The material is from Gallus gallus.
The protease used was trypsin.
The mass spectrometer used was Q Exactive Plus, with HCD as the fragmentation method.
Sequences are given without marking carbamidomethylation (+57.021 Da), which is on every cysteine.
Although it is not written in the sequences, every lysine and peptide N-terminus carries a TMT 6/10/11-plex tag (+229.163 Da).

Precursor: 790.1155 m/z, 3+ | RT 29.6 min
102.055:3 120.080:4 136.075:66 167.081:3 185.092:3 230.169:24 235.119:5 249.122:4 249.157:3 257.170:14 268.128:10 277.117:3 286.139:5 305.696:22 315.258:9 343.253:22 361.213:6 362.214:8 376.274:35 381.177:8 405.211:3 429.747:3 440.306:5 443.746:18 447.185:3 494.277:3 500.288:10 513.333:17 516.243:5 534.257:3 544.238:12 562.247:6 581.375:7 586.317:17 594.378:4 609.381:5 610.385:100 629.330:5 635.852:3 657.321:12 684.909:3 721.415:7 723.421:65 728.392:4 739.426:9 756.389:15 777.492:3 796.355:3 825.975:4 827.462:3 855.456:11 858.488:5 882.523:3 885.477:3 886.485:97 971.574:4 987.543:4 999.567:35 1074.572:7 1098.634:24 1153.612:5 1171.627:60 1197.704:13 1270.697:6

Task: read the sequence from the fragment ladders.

The neutral mass of the precursor (m/z 790.1155, 3+) is 2367.325 Da.

y ladder, read from the C-terminal end, beginning with water plus a proton (19.018):
y1 376.274: +357.256 = K(+229.16)
y2 513.333: +137.059 = H
y3 610.385: +97.052 = P
y4 739.426: +129.041 = E
y6 987.543: +248.117 = a mass that would fit F + T
y7 1074.572: +87.029 = S
y8 1171.627: +97.055 = P
y9 1270.697: +99.070 = V
Spacing between the final y ion and MH+: 1097.63 = an unread stretch

b ladder from the N-terminus, baseline proton = 1.007:
b1 343.253: +342.246 = L/I with the terminal +229.16
b2 440.306: +97.053 = P
b4 594.378: +154.072 = a mass that would fit G + P
b5 723.421: +129.043 = E
b6 886.485: +163.064 = Y
b7 999.567: +113.082 = L/I
b8 1098.634: +99.067 = V
b9 1197.704: +99.070 = V

Partial sequence: LP{154.072}EYLVVPS{248.117}EPHK. Read L as L or I.

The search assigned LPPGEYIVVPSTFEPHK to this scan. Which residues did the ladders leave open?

PG accounts for the 154.072 gap (calc. 154.074).
TF accounts for the 248.117 gap (calc. 248.116).
The peptide's calculated mass is 2367.324 Da.

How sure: fairly confident, 95%
Assignments: 102.055 is imm E | 120.080 is imm F | 136.075 is imm Y | 167.081 is internal PS-H2O | 185.092 is internal PS | 230.169 is intact tag | 235.119 is internal PH | 249.122 is internal TF | 257.170 is y2 2+ | 268.128 is internal PST-H2O | 277.117 is internal FE | 286.139 is internal PST | 305.696 is y3 2+ | 315.258 is a1 | 343.253 is b1 | 361.213 is y4-H2O 2+ | 376.274 is y1 | 381.177 is internal PPGE | 440.306 is b2 | 447.185 is internal PGEY | 494.277 is y6 2+ | 513.333 is y2 | 544.238 is internal PPGEY | 562.247 is internal PSTFE | 586.317 is y8 2+ | 594.378 is b4 | 610.385 is y3 | 635.852 is y9 2+ | 657.321 is internal PPGEYI | 721.415 is y4-H2O | 723.421 is b5 | 739.426 is y4 | 858.488 is a6 | 886.485 is b6 | 971.574 is a7 | 987.543 is y6 | 999.567 is b7 | 1074.572 is y7 | 1098.634 is b8 | 1153.612 is y8-H2O | 1171.627 is y8 | 1197.704 is b9 | 1270.697 is y9